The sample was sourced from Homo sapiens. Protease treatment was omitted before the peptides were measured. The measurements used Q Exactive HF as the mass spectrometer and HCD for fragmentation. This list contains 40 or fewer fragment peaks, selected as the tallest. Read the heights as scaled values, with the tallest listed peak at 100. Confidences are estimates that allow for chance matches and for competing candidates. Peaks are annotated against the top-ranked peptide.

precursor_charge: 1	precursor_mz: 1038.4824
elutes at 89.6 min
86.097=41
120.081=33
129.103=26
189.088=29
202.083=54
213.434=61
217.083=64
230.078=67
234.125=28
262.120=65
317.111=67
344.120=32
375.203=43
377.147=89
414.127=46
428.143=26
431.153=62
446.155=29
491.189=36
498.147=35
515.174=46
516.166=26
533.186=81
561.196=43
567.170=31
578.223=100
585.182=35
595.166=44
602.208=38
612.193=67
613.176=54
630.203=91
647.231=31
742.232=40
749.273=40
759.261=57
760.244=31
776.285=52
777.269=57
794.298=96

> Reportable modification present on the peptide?
None to report.

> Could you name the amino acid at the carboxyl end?
L/I, that is, leucine or isoleucine.

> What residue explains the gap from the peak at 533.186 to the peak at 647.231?
The match is asparagine (N): gap 114.045, residue mass 114.043.

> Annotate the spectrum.
217.083 is b2 +SE, 533.186 is b5 +SND, 647.231 is b6 +N, 794.298 is b7 +F, 515.174 is b5-H2O, 516.166 is b5-NH3, 630.203 is b6-NH3, 776.285 is b7-H2O, 777.269 is b7-NH3, 189.088 is a2, 317.111 is internal SND, 344.120 is internal NDN, 375.203 is internal NFL, 377.147 is internal DNF, 431.153 is internal SNDN, 446.155 is internal ESND, 491.189 is internal NDNF, 86.097 is immonium L/I, 120.081 is immonium F

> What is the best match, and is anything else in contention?
SESNDNFLL
ID confidence: near certain
Runners-up: n/a

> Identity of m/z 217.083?
Peak m/z 217.083 -> b2: the first 2 residues (SE), charge 1+.

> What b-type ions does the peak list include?
b2, b5, b6 and b7.